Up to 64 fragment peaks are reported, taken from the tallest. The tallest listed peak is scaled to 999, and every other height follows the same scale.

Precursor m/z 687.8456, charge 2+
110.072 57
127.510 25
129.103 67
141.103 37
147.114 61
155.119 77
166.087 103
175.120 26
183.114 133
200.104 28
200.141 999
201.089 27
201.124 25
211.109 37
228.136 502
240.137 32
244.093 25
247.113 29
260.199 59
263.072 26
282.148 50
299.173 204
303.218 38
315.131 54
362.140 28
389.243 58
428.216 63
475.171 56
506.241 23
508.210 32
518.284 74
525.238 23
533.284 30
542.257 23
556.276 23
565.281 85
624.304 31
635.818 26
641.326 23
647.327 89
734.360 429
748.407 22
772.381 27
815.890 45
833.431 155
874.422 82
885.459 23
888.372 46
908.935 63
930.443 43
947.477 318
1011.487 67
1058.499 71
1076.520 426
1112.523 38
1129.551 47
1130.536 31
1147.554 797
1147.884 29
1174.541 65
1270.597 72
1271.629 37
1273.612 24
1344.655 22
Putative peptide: NLAENVSEEELK
Match probability: 0.99
Other candidates: none found
Formula: C57H95N15O24; Mass error: +6.7 ppm; Intensity explained: 77%; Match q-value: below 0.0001; Precursor neutral mass: 1373.677 Da
Assignments:
mz,ion
147.114,y1
260.199,y2
389.243,y3
518.284,y4
647.327,y5
734.360,y6
833.431,y7
947.477,y8
1076.520,y9
1147.554,y10
228.136,b2
299.173,b3
428.216,b4
542.257,b5
641.326,b6
129.103,y1-H2O
930.443,y8-NH3
1058.499,y9-H2O
1129.551,y10-H2O
1130.536,y10-NH3
565.281,y10-H2O^2
211.109,b2-NH3
282.148,b3-NH3
525.238,b5-NH3
624.304,b6-NH3
200.141,a2
201.089,internal AE
244.093,internal EN
315.131,internal AEN
475.171,internal SEEE
Likely interfering peptide: VM[Oxidation]DASAQAVYHWGTGPGGSR (3+, m/z 688.32): y1 175.120, b2 247.113, b3 362.140, y9 874.422, y10 1011.487, y11 1174.541, y12 1273.612, y13 1344.655

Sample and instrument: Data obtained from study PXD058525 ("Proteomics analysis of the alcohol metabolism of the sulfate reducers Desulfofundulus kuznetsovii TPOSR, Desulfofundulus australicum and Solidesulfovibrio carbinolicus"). Experimental condition: material: cells; genotype: wild type; treatment: electron donor: ethanol; dose: 20 mM; medium: sulfate basal medium with cobalt and vitamin B12; time: mid-exponential phase. Proteolytic enzyme: trypsin. Instrument = Orbitrap Exploris 480; fragmentation = HCD.